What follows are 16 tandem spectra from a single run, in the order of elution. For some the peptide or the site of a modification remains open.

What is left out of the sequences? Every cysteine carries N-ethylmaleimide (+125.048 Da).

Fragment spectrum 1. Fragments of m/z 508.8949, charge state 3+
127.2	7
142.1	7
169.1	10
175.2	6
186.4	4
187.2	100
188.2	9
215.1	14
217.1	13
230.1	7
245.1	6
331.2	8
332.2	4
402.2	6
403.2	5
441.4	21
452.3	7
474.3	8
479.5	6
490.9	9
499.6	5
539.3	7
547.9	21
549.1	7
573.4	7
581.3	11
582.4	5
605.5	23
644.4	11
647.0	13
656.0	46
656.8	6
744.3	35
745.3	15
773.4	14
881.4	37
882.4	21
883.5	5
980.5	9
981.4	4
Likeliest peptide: DVTN[Deamidated]NVHYENYR (confidence 60%); or DVTNN[Deamidated]VHYENYR (confidence 30%)
Measured neutral mass: 1523.663 Da
Peaks accounted for (first sequence): 175.2: y_1; 187.2: a_2; 215.1: b_2; 441.4: y_6(2+); 452.3: y_3; 490.9: y_7(2+); 547.9: y_8(2+); 581.3: y_4; 582.4: y_4 13C; 605.5: y_9(2+); 644.4: b_6; 647.0: y_10-H2O(2+); 656.0: y_10(2+); 744.3: y_5; 745.3: y_5 13C; 881.4: y_6; 882.4: y_6 13C; 980.5: y_7; 981.4: y_7 13C

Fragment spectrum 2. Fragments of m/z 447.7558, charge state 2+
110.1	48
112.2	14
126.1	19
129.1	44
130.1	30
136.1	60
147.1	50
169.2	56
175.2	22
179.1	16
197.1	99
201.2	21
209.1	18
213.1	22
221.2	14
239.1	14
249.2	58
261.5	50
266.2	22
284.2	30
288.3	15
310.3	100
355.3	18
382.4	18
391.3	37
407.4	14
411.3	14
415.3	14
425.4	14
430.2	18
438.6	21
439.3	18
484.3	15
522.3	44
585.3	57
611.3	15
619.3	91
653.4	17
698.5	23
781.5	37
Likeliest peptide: unidentified
Measured neutral mass: 893.497 Da

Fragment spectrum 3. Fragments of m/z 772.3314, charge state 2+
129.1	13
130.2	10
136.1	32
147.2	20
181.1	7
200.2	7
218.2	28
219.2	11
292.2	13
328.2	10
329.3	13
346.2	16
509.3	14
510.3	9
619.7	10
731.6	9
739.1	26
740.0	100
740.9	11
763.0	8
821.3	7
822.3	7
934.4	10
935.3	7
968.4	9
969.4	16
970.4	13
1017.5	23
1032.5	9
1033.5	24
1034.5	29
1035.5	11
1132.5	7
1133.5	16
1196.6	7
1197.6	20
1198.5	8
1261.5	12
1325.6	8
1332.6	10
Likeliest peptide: [Acetyl]-SSFYPDGGDQETAK (confidence 35%)
Measured neutral mass: 1542.648 Da
Peaks accounted for: 129.1: y_1-H2O; 136.1: imm(Y); 147.2: y_1; 218.2: y_2; 346.2: b_3-H2O; 509.3: b_4-H2O or y_10(2+); 739.1: b_6; 968.4: b_9; 1017.5: y_10; 1197.6: a_11

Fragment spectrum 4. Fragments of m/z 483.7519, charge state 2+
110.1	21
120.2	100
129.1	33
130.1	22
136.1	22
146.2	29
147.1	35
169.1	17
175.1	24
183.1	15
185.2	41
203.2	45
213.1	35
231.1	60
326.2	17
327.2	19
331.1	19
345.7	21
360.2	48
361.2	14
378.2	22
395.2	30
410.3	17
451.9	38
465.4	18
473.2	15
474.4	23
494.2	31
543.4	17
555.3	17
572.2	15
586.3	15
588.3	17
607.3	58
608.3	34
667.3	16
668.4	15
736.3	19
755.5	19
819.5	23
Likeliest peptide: no confident match
Measured neutral mass: 965.489 Da

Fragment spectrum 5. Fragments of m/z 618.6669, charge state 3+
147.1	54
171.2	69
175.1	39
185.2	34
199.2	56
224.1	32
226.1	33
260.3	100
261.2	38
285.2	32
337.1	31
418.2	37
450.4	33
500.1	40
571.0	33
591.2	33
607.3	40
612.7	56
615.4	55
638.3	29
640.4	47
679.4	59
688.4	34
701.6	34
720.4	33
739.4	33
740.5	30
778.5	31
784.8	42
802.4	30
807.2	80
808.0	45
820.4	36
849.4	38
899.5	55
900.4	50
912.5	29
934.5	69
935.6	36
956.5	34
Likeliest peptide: [Acetyl]-AKGEVDVDVPKLEGDLK (confidence 80%); or AK[Acetyl]GEVDVDVPKLEGDLK (confidence 10%)
From protein: Neuroblast differentiation-associated protein AHNAK (AHNAK, Q09666) | Position in protein: 2400-2416 | Measured neutral mass: 1852.979 Da
Peaks accounted for (first sequence): 147.1: y_1; 260.3: y_2; 450.4: y_8(2+); 500.1: y_9(2+); 591.2: b_11(2+); 607.3: y_11(2+); 612.7: p-H2O(3+); 638.3: b_12-H2O(2+); 778.5: y_14(2+); 802.4: y_7; 807.2: y_15(2+); 899.5: y_8

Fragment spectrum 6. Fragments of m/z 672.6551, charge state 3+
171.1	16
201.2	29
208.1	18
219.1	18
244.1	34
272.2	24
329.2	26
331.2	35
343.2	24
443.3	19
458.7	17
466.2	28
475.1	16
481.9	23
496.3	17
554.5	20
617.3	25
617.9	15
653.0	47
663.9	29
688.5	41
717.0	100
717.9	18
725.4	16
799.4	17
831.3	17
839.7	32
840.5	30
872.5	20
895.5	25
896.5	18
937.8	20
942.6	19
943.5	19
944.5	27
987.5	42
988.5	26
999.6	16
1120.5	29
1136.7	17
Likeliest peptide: Q[Deamidated]LLCGAAIGTHEDDKYR (confidence 90%)
Modified residues: deamidation on Q1 | Theoretical neutral mass: 2014.9418 Da | Intensity explained: 33% | Measured neutral mass: 2014.943 Da | Residues the ladder does not order: Q1-C4, G9-T10, H11-D14, Y16-R17
Peaks accounted for: 466.2: y_3; 481.9: y_7(2+); 554.5: y_14(3+) or b_15-H2O(3+); 617.3: y_10(2+); 653.0: y_11(2+); 688.5: y_12(2+); 717.0: y_13(2+); 839.7: b_15(2+); 1120.5: y_9

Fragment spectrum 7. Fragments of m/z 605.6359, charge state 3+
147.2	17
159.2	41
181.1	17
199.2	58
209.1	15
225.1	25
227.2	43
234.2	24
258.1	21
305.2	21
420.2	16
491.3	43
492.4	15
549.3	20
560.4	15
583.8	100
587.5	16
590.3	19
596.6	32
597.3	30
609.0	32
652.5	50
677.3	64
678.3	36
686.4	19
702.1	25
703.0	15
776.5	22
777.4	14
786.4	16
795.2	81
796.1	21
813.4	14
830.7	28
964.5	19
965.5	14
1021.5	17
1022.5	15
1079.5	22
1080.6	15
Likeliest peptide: [Acetyl]-LAWVSHDSTVSVADASK (confidence 75%)
Measured neutral mass: 1813.886 Da
Peaks accounted for: 147.2: y_1; 159.2: imm(W); 199.2: a_2; 209.1: b_2-H2O; 227.2: b_2; 234.2: y_2; 305.2: y_3; 420.2: y_4; 491.3: y_5; 492.4: y_5 13C; 590.3: y_6; 609.0: y_12(2+); 652.5: y_13(2+); 677.3: y_7; 678.3: y_7 13C; 702.1: y_14(2+); 776.5: y_8; 777.4: y_8 13C; 795.2: y_15(2+); 830.7: y_16(2+); 964.5: y_10; 965.5: y_10 13C; 1021.5: b_9-H2O; 1079.5: y_11; 1080.6: y_11 13C

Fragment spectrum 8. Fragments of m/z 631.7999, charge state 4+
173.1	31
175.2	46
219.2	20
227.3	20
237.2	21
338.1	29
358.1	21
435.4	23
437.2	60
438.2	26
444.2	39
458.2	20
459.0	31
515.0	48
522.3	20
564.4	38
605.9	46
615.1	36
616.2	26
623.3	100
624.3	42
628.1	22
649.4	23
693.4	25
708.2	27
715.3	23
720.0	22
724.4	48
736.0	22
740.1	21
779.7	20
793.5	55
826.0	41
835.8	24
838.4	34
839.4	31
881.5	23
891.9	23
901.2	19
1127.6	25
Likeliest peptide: unknown
Measured neutral mass: 2523.170 Da

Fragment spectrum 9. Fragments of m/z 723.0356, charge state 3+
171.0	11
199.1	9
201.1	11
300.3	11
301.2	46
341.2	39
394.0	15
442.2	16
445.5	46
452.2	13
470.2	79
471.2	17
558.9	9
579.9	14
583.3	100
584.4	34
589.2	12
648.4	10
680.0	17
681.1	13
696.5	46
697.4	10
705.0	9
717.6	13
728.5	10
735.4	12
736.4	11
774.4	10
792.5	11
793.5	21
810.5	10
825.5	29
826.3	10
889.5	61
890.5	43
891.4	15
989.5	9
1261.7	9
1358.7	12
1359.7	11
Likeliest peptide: [Delta:H(2)C(2)]-SGLGELILPENEPGSSIM[Oxidation]PGK (confidence 90%)
Modified residues: an acetaldehyde adduct on the N-terminus and oxidation on M18 | Theoretical neutral mass: 2166.0878 Da | Intensity explained: 74% | Measured neutral mass: 2166.085 Da | Residues the ladder does not order: S1-G2, L3-G4, E10-E12, S16-M18, P19-K21
Peaks accounted for: 171.0: b_2; 301.2: y_3; 341.2: b_4; 442.2: a_5; 445.5: y_9(2+); 452.2: b_5-H2O; 470.2: b_5; 471.2: b_5 13C; 583.3: b_6; 584.4: b_6 13C; 648.4: y_6; 680.0: y_13(2+); 696.5: b_7; 697.4: b_7 13C; 735.4: y_7; 774.4: y_8-H2O; 792.5: y_8; 889.5: y_9; 890.5: y_9 13C; 1261.7: y_12; 1358.7: y_13; 1359.7: y_13 13C

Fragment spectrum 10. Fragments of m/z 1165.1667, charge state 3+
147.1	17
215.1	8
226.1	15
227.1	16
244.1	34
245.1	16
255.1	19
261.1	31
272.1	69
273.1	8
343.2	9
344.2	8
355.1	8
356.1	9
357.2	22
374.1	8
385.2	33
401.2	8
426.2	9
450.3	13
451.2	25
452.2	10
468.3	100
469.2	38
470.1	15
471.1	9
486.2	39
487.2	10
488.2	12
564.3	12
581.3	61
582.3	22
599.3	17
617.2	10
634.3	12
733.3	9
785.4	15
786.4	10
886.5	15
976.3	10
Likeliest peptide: [Acetyl]-DNLTLWTSDMQGDGEEQNKEALQDVEDENQ (confidence 40%)
Measured neutral mass: 3492.478 Da
Peaks accounted for: 147.1: y_1; 244.1: a_2; 255.1: b_2-NH3; 261.1: y_2; 272.1: b_2; 357.2: a_3; 385.2: b_3; 468.3: b_4-H2O; 469.2: b_4-H2O 13C; 486.2: b_4; 488.2: y_4-NH3; 581.3: b_5-H2O; 599.3: b_5; 617.2: y_5-NH3; 634.3: y_5; 733.3: y_6; 785.4: b_6; 886.5: b_7; 976.3: y_8

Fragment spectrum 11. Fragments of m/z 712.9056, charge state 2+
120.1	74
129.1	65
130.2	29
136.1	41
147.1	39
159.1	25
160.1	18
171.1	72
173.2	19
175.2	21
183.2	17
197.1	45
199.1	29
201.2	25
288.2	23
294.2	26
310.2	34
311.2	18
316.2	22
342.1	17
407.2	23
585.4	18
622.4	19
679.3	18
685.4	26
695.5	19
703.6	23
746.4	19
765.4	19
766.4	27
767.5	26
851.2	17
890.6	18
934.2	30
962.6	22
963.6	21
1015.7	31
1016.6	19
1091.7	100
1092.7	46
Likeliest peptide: [Acetyl]-YKETDLLILFK (confidence 85%)
Modified residues: acetylation on the N-terminus | Theoretical neutral mass: 1423.7963 Da | Intensity explained: 41% | From protein: Lupus La protein (SSB, P05455) | Position in protein: 175-185 | Measured neutral mass: 1423.797 Da | Residues the ladder does not order: Y1-K2, T4-D5
Peaks accounted for: 120.1: imm(F); 129.1: y_1-H2O; 136.1: imm(Y); 147.1: y_1; 294.2: y_2; 316.2: b_2-H2O; 407.2: y_3; 679.3: b_5; 746.4: y_6; 962.6: y_8; 1091.7: y_9; 1092.7: y_9 13C

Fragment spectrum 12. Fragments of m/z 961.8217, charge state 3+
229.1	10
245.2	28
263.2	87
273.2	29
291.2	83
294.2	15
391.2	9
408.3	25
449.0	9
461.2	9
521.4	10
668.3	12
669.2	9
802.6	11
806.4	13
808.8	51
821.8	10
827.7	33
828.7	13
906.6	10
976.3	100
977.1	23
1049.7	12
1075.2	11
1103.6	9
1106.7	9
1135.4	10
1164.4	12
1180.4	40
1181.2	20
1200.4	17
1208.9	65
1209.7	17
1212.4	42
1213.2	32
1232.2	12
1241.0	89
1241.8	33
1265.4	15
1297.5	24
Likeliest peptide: [Acetyl]-TFIGPGGNM[Oxidation]PGYLRPETAQGIFLNFK (confidence 85%)
Modified residues: acetylation on the N-terminus and oxidation on M9 | Theoretical neutral mass: 2882.4425 Da | Intensity explained: 61% | Measured neutral mass: 2882.443 Da | Residues the ladder does not order: T1-F2, P5-G6, P10-I21, F25-K26
Peaks accounted for: 263.2: a_2; 273.2: b_2-H2O; 291.2: b_2; 294.2: y_2; 391.2: y_3-NH3 or y_6(2+); 408.3: y_3; 461.2: b_4; 521.4: y_4; 668.3: y_5; 808.8: b_15(2+) or y_22(3+); 827.7: y_23(3+); 976.3: y_17(2+); 1049.7: y_18(2+); 1106.7: y_19(2+); 1135.4: y_20(2+); 1212.4: y_22(2+); 1241.0: y_23(2+); 1297.5: y_24(2+)

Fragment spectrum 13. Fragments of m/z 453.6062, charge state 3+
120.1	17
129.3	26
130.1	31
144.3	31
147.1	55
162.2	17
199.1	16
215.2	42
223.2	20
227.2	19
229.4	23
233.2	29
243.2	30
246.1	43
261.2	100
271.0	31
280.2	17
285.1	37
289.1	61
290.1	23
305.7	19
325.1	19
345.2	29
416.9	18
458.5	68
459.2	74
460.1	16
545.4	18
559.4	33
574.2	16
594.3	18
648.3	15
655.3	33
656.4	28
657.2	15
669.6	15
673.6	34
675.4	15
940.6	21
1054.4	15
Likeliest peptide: [Acetyl]-VFIGNLNTLVVK (confidence 85%)
Modified residues: acetylation on the N-terminus | Theoretical neutral mass: 1357.7969 Da | Intensity explained: 46% | Measured neutral mass: 1357.797 Da | Residues the ladder does not order: V1-F2, I3-G4, N5-L6
Peaks accounted for: 120.1: imm(F); 147.1: y_1; 246.1: y_2; 261.2: a_2; 280.2: y_5(2+); 289.1: b_2; 345.2: y_3; 458.5: y_4; 459.2: b_4; 460.1: b_4 13C; 559.4: y_5; 673.6: y_6

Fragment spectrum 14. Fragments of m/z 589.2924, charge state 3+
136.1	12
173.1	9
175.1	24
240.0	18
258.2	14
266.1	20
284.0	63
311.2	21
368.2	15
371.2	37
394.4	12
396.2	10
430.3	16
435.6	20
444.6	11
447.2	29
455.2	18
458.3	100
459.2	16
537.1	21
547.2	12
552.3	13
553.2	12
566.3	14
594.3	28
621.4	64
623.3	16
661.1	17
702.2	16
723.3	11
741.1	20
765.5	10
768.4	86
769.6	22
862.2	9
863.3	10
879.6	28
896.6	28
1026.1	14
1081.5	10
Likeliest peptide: [Acetyl]-LQYFM[Oxidation]EQFYGIIR (confidence 85%)
Modified residues: acetylation on the N-terminus and oxidation on M5 | Theoretical neutral mass: 1764.8545 Da | Intensity explained: 61% | From protein: DNA-dependent protein kinase catalytic subunit (PRKDC, P78527) | Position in protein: 338-350 | Measured neutral mass: 1764.855 Da | Residues the ladder does not order: L1-Q2, G10-I12
Peaks accounted for: 136.1: imm(Y); 175.1: y_1; 266.1: b_2-H2O; 284.0: b_2; 311.2: y_5(2+); 371.2: b_5(2+); 435.6: b_6(2+); 447.2: b_3; 458.3: y_4; 459.2: y_4 13C; 566.3: a_4; 594.3: b_4; 621.4: y_5; 723.3: b_5-H2O; 768.4: y_6; 769.6: y_6 13C

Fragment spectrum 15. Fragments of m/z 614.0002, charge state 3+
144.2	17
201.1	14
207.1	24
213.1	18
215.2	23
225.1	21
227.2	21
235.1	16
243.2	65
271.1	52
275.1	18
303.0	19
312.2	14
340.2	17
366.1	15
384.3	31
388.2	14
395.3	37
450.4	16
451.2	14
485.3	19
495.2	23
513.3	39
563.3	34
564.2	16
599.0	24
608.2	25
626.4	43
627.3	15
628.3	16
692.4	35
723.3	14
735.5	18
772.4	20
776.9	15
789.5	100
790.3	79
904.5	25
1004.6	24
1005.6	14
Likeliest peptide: [Acetyl]-EVIELPLTNPELFQR (confidence 85%)
Modified residues: acetylation on the N-terminus | Theoretical neutral mass: 1838.9778 Da | Intensity explained: 60% | From protein: 26S proteasome regulatory subunit 10B (PSMC6, P62333) | Position in protein: 147-161 | Measured neutral mass: 1838.979 Da | Residues the ladder does not order: E1-V2, T8-N9, F13-R15
Peaks accounted for: 243.2: a_2; 271.1: b_2; 366.1: b_3-H2O; 384.3: b_3; 395.3: y_6(2+); 450.4: y_3; 485.3: a_4; 495.2: b_4-H2O; 513.3: b_4; 563.3: y_4; 564.2: y_4 13C; 599.0: y_10-H2O(2+); 626.4: b_5; 627.3: b_5 13C; 692.4: y_5; 723.3: b_6; 772.4: y_6-NH3; 789.5: y_6; 1004.6: y_8; 1005.6: y_8 13C

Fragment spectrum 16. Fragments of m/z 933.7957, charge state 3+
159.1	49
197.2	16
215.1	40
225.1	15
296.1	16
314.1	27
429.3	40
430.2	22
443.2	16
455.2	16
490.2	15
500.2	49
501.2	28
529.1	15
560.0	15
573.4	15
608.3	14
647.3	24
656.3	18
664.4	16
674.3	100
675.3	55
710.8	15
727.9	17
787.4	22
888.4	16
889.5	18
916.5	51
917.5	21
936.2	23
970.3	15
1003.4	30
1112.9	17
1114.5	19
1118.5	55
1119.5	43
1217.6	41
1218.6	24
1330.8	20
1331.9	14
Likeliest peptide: [Acetyl]-SIWAFGPDATGPNILVDDTLPSEVDK (confidence 40%)
Measured neutral mass: 2798.365 Da
Peaks accounted for: 159.1: imm(W); 215.1: a_2; 225.1: b_2-H2O; 429.3: b_3; 490.2: y_4; 500.2: b_4; 560.0: y_10(2+); 573.4: b_11(2+); 647.3: b_5; 656.3: y_6-H2O; 674.3: y_6; 675.3: y_6 13C; 787.4: y_7; 888.4: y_8; 916.5: b_8; 917.5: b_8 13C; 1003.4: y_9; 1118.5: y_10; 1119.5: y_10 13C; 1217.6: y_11; 1218.6: y_11 13C; 1330.8: y_12; 1331.9: y_12 13C

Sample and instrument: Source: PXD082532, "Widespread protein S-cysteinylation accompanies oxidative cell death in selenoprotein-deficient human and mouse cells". The study's record names Homo sapiens and Mus musculus. In situ TCA precipitation, lysis with NEM thiol blocking, acetone re-precipitation, in-gel trypsin digestion; C18 nanoLC 130-min gradient, Orbitrap Fusion Lumos with FAIMS (-40/-55/-70 V), DDA with HCD and ion-trap MS2. Sample details: extract: in-gel tryptic digest. The digesting enzyme was trypsin. Which instrument and fragmentation? Orbitrap Fusion Lumos and HCD. Fragment tolerance: 0.5 m/z.